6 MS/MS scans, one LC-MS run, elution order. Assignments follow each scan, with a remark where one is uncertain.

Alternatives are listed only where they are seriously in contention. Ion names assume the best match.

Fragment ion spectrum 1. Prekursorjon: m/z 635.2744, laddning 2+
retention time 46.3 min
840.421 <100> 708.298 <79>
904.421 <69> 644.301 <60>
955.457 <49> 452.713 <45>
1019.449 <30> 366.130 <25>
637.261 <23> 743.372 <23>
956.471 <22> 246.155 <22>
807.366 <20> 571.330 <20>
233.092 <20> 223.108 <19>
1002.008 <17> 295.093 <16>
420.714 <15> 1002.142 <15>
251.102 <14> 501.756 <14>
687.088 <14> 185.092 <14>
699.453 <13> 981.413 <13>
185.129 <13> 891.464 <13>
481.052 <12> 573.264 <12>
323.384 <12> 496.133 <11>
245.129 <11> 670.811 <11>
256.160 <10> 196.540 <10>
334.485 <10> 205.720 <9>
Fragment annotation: none
Possible peptides: not identified

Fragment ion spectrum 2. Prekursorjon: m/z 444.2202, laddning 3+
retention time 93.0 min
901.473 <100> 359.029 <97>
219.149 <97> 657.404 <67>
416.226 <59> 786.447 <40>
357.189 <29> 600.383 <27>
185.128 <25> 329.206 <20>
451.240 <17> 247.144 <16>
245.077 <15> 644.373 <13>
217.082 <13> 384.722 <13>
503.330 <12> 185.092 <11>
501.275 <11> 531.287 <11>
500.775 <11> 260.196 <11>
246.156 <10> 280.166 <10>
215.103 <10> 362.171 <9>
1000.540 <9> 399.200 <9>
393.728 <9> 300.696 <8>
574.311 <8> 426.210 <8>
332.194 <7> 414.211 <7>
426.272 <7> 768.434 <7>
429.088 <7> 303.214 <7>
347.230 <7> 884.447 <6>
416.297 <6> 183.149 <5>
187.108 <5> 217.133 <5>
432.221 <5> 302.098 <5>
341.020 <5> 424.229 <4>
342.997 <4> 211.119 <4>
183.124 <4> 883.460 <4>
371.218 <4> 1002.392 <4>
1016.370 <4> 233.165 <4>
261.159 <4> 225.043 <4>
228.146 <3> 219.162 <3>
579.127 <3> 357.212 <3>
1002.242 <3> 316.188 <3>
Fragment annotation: none
Possible peptides: unidentified
Some peaks fit a peptide that may have been co-isolated: AIFVDEGPSLKR, charge 3, m/z 444.58; its peaks: b2 185.128, y2 303.214, y3 416.297, y4 503.330, y5 600.383, y6 657.404, y7 786.447, y8 901.473, y9 1000.540

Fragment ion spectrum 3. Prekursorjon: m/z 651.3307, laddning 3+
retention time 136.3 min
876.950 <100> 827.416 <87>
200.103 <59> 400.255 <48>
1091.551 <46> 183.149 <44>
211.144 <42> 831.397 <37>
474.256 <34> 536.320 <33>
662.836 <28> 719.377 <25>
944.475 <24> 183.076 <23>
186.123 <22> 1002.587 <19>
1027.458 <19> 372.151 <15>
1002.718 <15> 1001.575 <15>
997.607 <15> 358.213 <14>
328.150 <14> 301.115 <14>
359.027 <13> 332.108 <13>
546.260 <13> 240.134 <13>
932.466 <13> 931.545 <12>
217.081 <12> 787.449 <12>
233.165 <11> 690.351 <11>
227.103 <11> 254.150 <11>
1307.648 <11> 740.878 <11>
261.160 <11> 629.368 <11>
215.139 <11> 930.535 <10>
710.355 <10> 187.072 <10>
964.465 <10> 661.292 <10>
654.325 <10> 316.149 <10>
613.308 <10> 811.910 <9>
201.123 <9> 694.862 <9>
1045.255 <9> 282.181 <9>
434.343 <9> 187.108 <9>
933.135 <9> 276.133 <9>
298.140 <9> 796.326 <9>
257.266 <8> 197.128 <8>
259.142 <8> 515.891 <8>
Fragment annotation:
| m/z | ion |
|---|---|
| 613.308 | y5 |
| 662.836 | y11++ |
| 719.377 | y12++ |
| 827.416 | y14++ |
| 876.950 | y15++ |
| 200.103 | b2 |
| 1307.648 | y11-NH3 |
| 654.325 | y11-NH3++ |
| 932.466 | y16-NH3++ |
| 183.076 | b2-NH3 |
| 276.133 | int. FAG |
| 298.140 | int. VSE-H2O |
| 316.149 | int. VSE |
| 328.150 | int. PET |
Possible peptides:
- AQVSEIPETIRDFAGYR | 0.85
Mods: none | Theoretical neutral mass: 1950.9799 Da | Cleavages seen: 5 of 16 | Source protein: AP (Apurinic or apyrimidinic) endonuclease, xth family (xth, Q8KAM0)

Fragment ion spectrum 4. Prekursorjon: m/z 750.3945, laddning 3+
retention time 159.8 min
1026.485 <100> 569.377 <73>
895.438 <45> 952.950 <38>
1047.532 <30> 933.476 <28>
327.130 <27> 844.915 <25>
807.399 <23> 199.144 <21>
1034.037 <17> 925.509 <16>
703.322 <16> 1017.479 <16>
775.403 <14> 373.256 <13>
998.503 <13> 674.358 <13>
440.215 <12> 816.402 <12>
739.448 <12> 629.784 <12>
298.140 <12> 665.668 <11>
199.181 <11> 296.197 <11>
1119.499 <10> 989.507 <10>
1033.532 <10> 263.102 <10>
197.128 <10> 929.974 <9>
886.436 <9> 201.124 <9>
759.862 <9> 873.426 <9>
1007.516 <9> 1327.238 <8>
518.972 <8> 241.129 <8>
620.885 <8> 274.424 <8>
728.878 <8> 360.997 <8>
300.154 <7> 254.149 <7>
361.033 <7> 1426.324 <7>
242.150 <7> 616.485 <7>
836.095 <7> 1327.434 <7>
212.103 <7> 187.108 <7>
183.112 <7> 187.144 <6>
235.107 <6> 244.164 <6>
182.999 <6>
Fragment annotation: none
Possible peptides: unidentified

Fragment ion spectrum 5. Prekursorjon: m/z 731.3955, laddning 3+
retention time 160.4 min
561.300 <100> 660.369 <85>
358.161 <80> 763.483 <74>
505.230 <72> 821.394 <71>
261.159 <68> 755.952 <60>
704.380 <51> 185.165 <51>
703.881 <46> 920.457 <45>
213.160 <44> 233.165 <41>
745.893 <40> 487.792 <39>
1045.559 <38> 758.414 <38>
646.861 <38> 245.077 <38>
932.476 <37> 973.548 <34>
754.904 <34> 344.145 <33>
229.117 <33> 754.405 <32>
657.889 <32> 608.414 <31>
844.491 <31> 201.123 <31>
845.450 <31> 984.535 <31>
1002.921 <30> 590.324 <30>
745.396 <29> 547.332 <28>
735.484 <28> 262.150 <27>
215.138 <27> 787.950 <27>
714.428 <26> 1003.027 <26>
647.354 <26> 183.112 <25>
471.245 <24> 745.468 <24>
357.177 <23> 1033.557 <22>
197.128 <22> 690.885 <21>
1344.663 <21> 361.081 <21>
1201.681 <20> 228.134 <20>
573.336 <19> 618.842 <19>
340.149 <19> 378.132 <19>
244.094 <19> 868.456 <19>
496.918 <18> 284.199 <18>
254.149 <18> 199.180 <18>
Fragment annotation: none
Possible peptides: no confident match

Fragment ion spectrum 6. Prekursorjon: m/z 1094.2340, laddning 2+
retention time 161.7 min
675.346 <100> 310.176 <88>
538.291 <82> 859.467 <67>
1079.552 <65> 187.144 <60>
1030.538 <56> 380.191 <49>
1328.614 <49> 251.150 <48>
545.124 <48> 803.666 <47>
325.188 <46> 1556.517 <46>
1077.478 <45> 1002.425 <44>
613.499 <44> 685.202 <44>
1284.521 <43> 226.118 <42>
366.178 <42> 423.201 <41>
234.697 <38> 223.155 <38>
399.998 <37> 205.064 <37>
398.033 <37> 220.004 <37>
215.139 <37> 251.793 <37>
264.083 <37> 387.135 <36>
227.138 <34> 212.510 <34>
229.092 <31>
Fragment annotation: none
Possible peptides: unidentified

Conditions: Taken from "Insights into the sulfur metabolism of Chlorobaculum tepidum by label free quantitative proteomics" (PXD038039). The sample analysed here came from Chlorobaculum tepidum TLS. Lysis in S-TRAP buffer, TCEP/IAA, S-TRAP digestion, C18 desalting; nanoLC (C18, 45 min gradient for globules, 180 min for cells) on Orbitrap Fusion Lumos, DDA, HCD. Sample details: material: whole cell lysate; time: 40 hours post incubation. Proteins were proteolysed with trypsin. Note that fragmentation was by HCD.